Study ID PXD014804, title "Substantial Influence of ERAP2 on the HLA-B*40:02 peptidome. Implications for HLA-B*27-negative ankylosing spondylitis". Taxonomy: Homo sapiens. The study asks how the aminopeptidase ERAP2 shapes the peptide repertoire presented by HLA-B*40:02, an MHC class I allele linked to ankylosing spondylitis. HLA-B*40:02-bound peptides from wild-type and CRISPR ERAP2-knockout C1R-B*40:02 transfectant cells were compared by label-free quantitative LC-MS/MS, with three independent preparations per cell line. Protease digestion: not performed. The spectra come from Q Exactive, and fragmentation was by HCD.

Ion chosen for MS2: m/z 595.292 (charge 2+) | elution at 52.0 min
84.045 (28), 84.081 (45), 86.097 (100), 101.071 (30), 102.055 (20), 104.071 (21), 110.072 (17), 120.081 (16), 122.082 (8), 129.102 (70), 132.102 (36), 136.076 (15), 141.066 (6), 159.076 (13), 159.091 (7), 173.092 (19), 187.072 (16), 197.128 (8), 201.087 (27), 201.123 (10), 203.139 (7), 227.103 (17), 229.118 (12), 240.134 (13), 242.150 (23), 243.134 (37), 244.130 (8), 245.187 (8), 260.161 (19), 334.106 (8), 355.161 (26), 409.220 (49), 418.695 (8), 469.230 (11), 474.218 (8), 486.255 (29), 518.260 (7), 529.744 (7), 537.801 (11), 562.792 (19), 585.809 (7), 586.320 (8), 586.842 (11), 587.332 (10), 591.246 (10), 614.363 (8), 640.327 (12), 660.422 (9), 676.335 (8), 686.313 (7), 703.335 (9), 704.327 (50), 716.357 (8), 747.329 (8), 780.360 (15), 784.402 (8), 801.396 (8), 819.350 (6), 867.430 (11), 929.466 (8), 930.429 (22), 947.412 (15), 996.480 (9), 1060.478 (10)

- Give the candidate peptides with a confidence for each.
  1. GEM(ox)KELPEQL, probability 0.99

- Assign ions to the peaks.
  84.045 -> immonium E-H2O; 84.081 -> immonium K-NH3; 86.097 -> immonium L/I; 101.071 -> immonium Q; 102.055 -> immonium E; 132.102 -> y1; 159.076 -> a2; 187.072 -> b2; 242.150 -> y2-H2O; 243.134 -> y2-NH3; 260.161 -> y2; 334.106 -> b3; 355.161 -> int. PEQ; 469.230 -> y4-NH3; 486.255 -> y4; 529.744 -> b9++; 591.246 -> b5; 640.327 -> b6-CH4SO; 676.335 -> a6; 686.313 -> b6-H2O; 704.327 -> b6; 930.429 -> b8

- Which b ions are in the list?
  b2, b3, b5, b6, b8 and b9.

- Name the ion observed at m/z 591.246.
  The peak at m/z 591.246 is the ion b5, which here means the first 5 residues (GEMKE), charge 1+.